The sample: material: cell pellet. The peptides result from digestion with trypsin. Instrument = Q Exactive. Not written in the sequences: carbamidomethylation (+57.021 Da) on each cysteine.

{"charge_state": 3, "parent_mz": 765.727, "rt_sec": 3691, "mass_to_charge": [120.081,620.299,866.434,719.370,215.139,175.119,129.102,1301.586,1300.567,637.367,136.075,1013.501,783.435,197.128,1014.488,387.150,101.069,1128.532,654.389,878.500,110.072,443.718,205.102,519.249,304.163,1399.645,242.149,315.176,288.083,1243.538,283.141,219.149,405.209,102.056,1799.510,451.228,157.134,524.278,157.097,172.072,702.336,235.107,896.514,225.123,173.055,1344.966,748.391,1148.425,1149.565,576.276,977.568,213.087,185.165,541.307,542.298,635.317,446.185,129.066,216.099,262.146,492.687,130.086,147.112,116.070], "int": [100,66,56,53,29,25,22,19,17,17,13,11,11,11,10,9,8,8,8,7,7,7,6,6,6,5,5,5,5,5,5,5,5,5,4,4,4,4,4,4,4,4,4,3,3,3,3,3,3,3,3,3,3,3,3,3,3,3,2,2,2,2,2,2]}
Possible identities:
1) ELGNKIQIVGDDFFVTNTER [99%]
PTMs: none
Matched intensity: 77%
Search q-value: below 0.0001
From protein: Enolase (eno, A0AAE6M6D2)
Observed mass: 2294.159 Da
Residues whose order the peaks leave open: E1-K5, I6-Q7
Explained peaks: 101.069 = imm Q | 102.056 = a1 | 120.081 = imm F | 129.102 = int VG-CO | 157.097 = int VG | 172.072 = int GN | 173.055 = int GD | 175.119 = y1 | 215.139 = a2 | 216.099 = int TN | 225.123 = b2-H2O | 242.149 = int IQ | 288.083 = int GDD | 304.163 = y2 | 387.150 = int VGDD | 405.209 = y3 | 446.185 = int TNTE | 519.249 = y4 | 524.278 = b5-H2O | 542.298 = b5 | 620.299 = y5 | 637.367 = b6-H2O | 702.336 = y6-NH3 | 719.370 = y6 | 783.435 = b7 | 866.434 = y7 | 878.500 = b8-H2O | 896.514 = b8 | 977.568 = b9-H2O | 1013.501 = y8 | 1128.532 = y9 | 1243.538 = y10 | 1300.567 = y11 | 1399.645 = y12